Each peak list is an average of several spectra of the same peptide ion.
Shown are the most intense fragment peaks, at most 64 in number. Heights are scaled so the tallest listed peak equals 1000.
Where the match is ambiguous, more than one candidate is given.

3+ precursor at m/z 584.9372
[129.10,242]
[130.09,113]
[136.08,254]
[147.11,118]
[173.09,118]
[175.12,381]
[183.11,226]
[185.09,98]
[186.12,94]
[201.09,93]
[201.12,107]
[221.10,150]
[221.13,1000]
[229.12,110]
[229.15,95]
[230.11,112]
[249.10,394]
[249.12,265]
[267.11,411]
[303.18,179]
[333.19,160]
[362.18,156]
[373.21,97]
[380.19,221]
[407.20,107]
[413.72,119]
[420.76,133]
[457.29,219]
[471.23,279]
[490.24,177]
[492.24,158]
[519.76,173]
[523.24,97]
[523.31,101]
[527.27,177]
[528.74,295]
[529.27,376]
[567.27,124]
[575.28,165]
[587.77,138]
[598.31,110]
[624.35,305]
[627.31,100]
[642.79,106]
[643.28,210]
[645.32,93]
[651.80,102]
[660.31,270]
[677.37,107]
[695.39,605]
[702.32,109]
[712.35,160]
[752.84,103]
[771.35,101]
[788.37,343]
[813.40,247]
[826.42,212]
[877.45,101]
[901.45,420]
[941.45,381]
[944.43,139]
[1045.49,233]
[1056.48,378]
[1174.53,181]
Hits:
1) TFTTQETMTNAH(cam)SAR 0.99
Elemental formula: C71H113N23O27S; Calculated mass: 1751.7897 Da; Matched intensity: 30%; Backbone bonds with an ion: 12 of 14; Order not fixed by the main ion series: T1-F2, S13-A14
Fragment annotation:
y1	175.12
a2	221.13
b2	249.12
y3	333.19
y7++	407.20
y4	527.27
y10++	587.77
y5	598.31
y11-H2O++	642.79
y11-NH3++	643.28
y11++	651.80
y12++	702.32
y6	712.35
y13++	752.84
y7	813.40
y8	944.43
y9	1045.49
y10	1174.53

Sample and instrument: The biological source of the sample is Escherichia coli. The technique used to fragment the peptides was HCD.